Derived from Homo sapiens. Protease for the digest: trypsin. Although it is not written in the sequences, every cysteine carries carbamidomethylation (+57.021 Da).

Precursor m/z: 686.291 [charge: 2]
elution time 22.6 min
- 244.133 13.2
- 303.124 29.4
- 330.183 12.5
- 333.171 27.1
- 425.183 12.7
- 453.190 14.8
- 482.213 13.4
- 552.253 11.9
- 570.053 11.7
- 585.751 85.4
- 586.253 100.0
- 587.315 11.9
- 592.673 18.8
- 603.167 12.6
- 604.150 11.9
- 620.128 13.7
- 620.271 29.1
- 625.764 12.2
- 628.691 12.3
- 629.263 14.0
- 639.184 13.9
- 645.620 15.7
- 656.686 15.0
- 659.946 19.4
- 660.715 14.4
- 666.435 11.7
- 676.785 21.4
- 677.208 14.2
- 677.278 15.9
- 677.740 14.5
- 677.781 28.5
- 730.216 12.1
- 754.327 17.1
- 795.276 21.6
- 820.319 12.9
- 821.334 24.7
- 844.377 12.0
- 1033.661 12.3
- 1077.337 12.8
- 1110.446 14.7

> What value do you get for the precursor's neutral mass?
The value is 1370.567 Da, the product of (m/z − 1.00728) and 2.

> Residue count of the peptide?
Its length is 11 residues.

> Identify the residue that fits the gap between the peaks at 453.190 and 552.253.
The match is valine (V): gap 99.063, residue mass 99.068.

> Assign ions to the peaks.
244.133 (y2-H2O), 333.171 (y3), 425.183 (a4), 453.190 (b4), 552.253 (b5), 585.751 (y9^2+), 586.253 (y9^2+ isotope), 620.271 (y10-H2O^2+), 629.263 (y10^2+), 677.278 (precursor-H2O^2+), 677.781 (precursor-NH3^2+), 795.276 (b6), 820.319 (y6), 1110.446 (b9)

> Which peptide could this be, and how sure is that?
#1 NSHNVY[Phospho]IMADK: 0.99

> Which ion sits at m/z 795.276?
That peak, m/z 795.276, is b6: the first 6 residues (NSHNVY), charge 1+.

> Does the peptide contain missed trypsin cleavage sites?
Count: 0.

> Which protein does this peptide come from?
Green fluorescent protein (GFP, P42212, Aequorea victoria), residues 146 to 156.